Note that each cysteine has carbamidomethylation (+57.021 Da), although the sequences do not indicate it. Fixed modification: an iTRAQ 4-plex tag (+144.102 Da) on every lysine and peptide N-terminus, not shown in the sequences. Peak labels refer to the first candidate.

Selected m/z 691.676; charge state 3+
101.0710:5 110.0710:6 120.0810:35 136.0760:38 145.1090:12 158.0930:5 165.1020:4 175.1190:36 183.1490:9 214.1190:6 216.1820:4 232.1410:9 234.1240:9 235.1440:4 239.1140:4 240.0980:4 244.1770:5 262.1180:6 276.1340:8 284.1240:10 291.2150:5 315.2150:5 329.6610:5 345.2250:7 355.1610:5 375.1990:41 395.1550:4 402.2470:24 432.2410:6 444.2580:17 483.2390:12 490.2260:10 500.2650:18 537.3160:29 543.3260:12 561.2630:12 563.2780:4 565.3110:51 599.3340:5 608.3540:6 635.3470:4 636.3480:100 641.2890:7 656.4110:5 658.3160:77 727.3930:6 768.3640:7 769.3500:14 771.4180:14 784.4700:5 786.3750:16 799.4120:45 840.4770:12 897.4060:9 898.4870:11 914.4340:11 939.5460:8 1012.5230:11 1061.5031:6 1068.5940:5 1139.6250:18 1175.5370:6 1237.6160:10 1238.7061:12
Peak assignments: y1 = 175.1190, y3 = 375.1990, y4 = 490.2260, y5 = 561.2630, y6 = 658.3160, y6++ = 329.6610, y7 = 786.3750, y8 = 914.4340, y9 = 1061.5031, y10 = 1175.5370, b1 = 232.1410, b2 = 345.2250, b3 = 402.2470, b4 = 565.3110, b5 = 636.3480, b6 = 799.4120, b7 = 898.4870, b8 = 1012.5230, y1-NH3 = 158.0930, y6-NH3 = 641.2890, y7-H2O = 768.3640, y7-NH3 = 769.3500, y8-NH3 = 897.4060, a4 = 537.3160, a5 = 608.3540, a6 = 771.4180, int(VN) = 214.1190, int(NF-CO) = 234.1240, int(NF) = 262.1180, int(FQ) = 276.1340, int(PAD) = 284.1240, int(PADA) = 355.1610, Q immonium = 101.0710, F immonium = 120.0810, Y immonium = 136.0760, cleaved tag = 145.1090
Call: SLGYAYVNFQQPADAER
Certainty: firm, 99%
Formula: C90[13C]3H137N24[15N]O29
Explained intensity: 77%
Bond coverage: 15 of 16
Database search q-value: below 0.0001
Observed mass: 2072.006 Da
Residues whose order the peaks leave open: A15-E16

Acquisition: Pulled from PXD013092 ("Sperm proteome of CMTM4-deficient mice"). Biological source: Mus musculus. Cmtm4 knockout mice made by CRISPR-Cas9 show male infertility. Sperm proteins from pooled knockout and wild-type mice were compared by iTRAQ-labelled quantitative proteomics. Sample conditions: material: sperm; itraq mix: Cmtm4 knockout and wild type. The digesting enzyme was trypsin. Instrument of acquisition: Q Exactive.